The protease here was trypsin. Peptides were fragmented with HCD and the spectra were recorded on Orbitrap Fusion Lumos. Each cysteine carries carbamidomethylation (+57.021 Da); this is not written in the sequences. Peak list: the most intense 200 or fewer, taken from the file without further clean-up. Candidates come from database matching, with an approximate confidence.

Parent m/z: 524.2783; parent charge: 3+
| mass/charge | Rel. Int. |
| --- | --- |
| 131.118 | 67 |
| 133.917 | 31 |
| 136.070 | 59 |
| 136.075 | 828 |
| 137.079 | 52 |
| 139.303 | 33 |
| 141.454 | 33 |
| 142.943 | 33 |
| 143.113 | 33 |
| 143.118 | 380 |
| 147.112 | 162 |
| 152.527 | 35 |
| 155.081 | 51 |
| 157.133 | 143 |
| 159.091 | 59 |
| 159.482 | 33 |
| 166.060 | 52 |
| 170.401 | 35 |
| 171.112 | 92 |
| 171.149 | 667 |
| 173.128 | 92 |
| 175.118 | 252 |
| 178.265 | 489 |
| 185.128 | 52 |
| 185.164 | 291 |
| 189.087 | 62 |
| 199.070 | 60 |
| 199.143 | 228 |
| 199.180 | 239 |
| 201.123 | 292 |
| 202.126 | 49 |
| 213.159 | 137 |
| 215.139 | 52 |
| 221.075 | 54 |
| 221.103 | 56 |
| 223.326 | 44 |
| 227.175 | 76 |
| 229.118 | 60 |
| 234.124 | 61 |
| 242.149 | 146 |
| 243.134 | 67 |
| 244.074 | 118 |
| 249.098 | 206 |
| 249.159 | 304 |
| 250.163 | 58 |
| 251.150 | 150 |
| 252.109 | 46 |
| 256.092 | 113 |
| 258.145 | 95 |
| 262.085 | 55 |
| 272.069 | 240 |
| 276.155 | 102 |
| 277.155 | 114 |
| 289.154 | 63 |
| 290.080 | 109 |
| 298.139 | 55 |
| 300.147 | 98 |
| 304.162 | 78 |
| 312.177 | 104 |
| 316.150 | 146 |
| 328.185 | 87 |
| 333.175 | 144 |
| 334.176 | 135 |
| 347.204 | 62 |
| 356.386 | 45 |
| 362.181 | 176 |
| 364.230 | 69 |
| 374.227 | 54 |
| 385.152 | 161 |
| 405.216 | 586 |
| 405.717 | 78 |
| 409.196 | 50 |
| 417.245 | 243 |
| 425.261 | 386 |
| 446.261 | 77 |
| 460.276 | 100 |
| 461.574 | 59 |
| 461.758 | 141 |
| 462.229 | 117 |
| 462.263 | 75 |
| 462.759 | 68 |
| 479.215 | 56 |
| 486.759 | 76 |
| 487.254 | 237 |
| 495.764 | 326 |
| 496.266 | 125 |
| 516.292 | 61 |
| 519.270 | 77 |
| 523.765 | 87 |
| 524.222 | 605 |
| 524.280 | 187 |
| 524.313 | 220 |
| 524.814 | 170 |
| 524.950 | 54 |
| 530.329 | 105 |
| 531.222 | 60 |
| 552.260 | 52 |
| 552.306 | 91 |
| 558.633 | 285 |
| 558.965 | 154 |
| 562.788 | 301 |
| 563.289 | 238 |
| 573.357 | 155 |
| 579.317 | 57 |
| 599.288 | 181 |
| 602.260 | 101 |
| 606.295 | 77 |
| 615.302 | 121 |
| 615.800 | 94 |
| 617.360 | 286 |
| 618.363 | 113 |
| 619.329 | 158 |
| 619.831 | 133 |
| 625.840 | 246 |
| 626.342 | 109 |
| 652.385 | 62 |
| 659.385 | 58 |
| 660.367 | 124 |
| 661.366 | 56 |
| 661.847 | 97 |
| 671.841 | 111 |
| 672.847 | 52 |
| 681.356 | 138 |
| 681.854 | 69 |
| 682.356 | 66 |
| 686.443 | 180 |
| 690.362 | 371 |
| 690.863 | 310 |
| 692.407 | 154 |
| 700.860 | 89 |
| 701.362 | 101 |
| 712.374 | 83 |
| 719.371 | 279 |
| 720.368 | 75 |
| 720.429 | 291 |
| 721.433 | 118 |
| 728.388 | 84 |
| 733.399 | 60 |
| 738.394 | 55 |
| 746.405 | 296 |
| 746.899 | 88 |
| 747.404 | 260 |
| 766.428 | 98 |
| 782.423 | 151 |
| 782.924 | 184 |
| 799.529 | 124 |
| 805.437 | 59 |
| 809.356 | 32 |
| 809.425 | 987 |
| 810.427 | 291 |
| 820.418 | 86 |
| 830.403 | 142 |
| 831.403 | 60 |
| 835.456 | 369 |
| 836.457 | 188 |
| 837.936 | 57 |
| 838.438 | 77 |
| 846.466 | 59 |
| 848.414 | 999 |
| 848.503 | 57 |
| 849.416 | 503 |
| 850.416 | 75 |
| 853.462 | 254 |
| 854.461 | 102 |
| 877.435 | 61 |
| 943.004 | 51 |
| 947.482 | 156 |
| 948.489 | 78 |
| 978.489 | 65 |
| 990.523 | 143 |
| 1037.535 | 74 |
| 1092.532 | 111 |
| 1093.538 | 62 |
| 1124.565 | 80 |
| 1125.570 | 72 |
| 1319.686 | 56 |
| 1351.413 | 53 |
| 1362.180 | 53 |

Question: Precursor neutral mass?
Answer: 1569.813 Da, which is the difference m/z − 1.00728 multiplied by 3.

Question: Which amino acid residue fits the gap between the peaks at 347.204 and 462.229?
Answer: Gap 115.025: aspartate (D), residue mass 115.027.

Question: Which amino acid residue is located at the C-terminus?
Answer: R = arginine.

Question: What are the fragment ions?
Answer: 175.118 = y1 +R, 347.204 = y3 +AT, 462.229 = y4 +D, 599.288 = y5 +H, 300.147 = y5²⁺, 712.374 = y6 +L, 809.425 = y7 +P, 405.216 = y7²⁺, 461.758 = y8²⁺ +I, 1037.535 = y9 +D, 519.270 = y9²⁺, 1124.565 = y10 +S, 562.788 = y10²⁺, 619.329 = y11²⁺ +L, 700.860 = y12²⁺ +Y, 171.112 = b2 +GL, 143.118 = a2, 524.280 = prec³⁺, 298.139 = internal LSD-H2O, 316.150 = internal LSD, 479.215 = internal YLSD, 136.075 = imm Y, 137.079 = imm Y+i, 405.717 = y7²⁺+i, 462.263 = y8²⁺+i, 563.289 = y10²⁺+i, 619.831 = y11²⁺+i, 701.362 = y12²⁺+i, 810.427 = y7+i, 1125.570 = y10+i

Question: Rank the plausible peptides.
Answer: GLYLSDIPLHDATR 99%
Likely also present: IILHNTMESLLER (3+, m/z 523.62): 227.175 = b2, 304.162 = y2, 417.245 = y3, 530.329 = y4, 617.360 = y5, 692.407 = b6, 746.405 = y6, 978.489 = y8, 1092.532 = y9